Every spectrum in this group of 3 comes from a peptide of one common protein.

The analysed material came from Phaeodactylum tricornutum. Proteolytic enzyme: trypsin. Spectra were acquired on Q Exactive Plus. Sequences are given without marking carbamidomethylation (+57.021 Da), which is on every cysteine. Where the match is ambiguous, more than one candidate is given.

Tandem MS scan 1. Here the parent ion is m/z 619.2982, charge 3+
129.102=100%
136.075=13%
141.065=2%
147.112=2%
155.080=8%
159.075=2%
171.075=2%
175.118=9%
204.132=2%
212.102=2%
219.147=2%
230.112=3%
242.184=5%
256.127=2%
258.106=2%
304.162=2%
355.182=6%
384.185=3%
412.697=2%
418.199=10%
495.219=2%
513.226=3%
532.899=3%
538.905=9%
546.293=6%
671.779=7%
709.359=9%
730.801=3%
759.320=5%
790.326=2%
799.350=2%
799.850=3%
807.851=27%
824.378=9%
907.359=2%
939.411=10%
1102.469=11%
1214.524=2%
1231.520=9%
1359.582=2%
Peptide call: LKPGTQEYDDYKNER 0.99
Annotated peaks: 136.075 -> immonium Y; 141.065 -> internal GT-18; 155.080 -> internal PG; 159.075 -> internal GT; 175.118 -> y1; 212.102 -> internal TQ-18; 230.112 -> internal TQ; 242.184 -> b2; 256.127 -> internal PGT; 258.106 -> internal QE; 304.162 -> y2; 355.182 -> y5(2+); 384.185 -> internal PGTQ; 412.697 -> y6(2+); 418.199 -> y3; 513.226 -> internal PGTQE; 538.905 -> y13(3+); 546.293 -> y4; 671.779 -> y10-17(2+); 709.359 -> y5; 730.801 -> y11(2+); 759.320 -> y12(2+); 799.350 -> y13-17(2+); 799.850 -> y13-17(2+) 13C; 807.851 -> y13(2+); 824.378 -> y6; 939.411 -> y7; 1102.469 -> y8; 1231.520 -> y9; 1359.582 -> y10

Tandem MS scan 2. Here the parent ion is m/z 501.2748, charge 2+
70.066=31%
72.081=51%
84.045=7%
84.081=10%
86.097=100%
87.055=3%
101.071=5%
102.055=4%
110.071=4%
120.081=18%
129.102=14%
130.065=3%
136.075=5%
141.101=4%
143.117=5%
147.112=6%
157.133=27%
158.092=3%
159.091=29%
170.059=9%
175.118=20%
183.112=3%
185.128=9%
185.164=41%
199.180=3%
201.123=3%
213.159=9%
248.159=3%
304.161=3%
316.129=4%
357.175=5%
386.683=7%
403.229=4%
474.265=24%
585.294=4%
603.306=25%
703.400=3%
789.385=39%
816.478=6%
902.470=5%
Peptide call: VLWEAVER 0.99
Annotated peaks: 72.081 -> immonium V; 84.045 -> immonium E-18; 86.097 -> immonium L/I; 102.055 -> immonium E; 158.092 -> y1-17; 159.091 -> immonium W; 175.118 -> y1; 185.164 -> a2; 213.159 -> b2; 304.161 -> y2; 316.129 -> internal WE; 386.683 -> y6-17(2+); 403.229 -> y3; 474.265 -> y4; 585.294 -> y5-18; 603.306 -> y5; 789.385 -> y6; 902.470 -> y7

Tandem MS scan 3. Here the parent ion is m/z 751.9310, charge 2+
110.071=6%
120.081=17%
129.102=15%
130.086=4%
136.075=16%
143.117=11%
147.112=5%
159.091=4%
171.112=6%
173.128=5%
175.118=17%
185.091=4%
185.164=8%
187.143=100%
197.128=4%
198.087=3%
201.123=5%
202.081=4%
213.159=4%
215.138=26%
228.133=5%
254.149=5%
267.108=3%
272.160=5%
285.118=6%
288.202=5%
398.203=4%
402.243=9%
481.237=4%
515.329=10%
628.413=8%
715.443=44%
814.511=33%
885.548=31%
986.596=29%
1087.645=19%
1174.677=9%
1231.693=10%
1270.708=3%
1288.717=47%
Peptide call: TLGGSTTAVSLLNLR 0.99
Annotated peaks: 143.117 -> internal LG-28; 171.112 -> internal LG; 173.128 -> internal SL-28; 175.118 -> y1; 187.143 -> a2; 197.128 -> b2-18; 201.123 -> internal SL; 202.081 -> internal GGS; 215.138 -> b2; 228.133 -> internal LN; 254.149 -> b3-18; 272.160 -> b3; 288.202 -> y2; 398.203 -> b5-18; 402.243 -> y3; 515.329 -> y4; 628.413 -> y5; 715.443 -> y6; 814.511 -> y7; 885.548 -> y8; 986.596 -> y9; 1087.645 -> y10; 1174.677 -> y11; 1231.693 -> y12; 1270.708 -> y13-18; 1288.717 -> y13

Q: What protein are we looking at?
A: Amine oxidase domain-containing protein (PTTT1_LOCUS4330, A0A8J9X0M0).

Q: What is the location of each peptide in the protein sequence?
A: TLGGSTTAVSLLNLR (11-25), LKPGTQEYDDYKNER (280-294), VLWEAVER (297-304).

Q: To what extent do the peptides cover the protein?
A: Coverage 9% (38/406 residues).